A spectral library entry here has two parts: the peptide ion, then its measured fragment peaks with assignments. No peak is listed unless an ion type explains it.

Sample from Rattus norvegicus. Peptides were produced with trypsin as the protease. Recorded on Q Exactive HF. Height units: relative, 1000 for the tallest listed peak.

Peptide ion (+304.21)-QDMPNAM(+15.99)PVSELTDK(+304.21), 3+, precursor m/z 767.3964
266.151 ... 66 int PVS-H2O
283.140 ... 155 int PNA
284.161 ... 74 int PVS
305.215 ... 199 cleaved tag
413.203 ... 81 int PVSE
451.320 ... 429 y1
548.300 ... 383 b2
566.347 ... 239 y2
667.394 ... 479 y3
679.339 ... 1000 b3
780.479 ... 80 y4
961.471 ... 79 b6
P(correct): 99%